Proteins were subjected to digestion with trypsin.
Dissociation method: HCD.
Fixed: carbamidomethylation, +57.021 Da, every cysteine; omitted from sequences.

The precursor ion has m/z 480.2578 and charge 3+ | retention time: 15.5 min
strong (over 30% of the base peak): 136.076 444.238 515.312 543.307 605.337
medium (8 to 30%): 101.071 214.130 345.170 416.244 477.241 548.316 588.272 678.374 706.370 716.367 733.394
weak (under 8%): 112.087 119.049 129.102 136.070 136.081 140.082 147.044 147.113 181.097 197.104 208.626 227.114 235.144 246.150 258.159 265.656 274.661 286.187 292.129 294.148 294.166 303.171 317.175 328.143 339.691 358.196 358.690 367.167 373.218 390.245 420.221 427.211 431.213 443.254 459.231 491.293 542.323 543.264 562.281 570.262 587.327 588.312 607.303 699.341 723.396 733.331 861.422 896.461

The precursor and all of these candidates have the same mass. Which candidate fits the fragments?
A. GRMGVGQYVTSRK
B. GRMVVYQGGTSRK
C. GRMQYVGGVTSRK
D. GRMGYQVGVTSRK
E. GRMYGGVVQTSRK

B, that is, GRMVVYQGGTSRK. A count of matched b and y ions gives 6 for A, 15 for B, 6 for C, 6 for D and 6 for E.

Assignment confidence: high, 99%
Marked peaks: imm Q = 101.071, imm R-NH3 = 112.087, y1-H2O = 129.102, imm Y = 136.076, y1 = 147.113, b2-NH3 = 197.104, b2 = 214.130, y4 2+ = 246.150, y5-H2O 2+ = 265.656, y5 2+ = 274.661, y2-NH3 = 286.187, int. YQ = 292.129, y6-H2O 2+ = 294.166, y6 2+ = 303.171, a3 = 317.175, b3-NH3 = 328.143, b3 = 345.170, y7-H2O 2+ = 358.196, y7-NH3 2+ = 358.690, y3-NH3 = 373.218, y3 = 390.245, a4 = 416.244, b4-NH3 = 427.211, b4 = 444.238, y4 = 491.293, a5 = 515.312, b5 = 543.307, y5 = 548.316, y6-H2O = 587.327, y6-NH3 = 588.312, y6 = 605.337, a6 = 678.374, b6 = 706.370, y7-NH3 = 716.367, y7 = 733.394, y8 = 896.461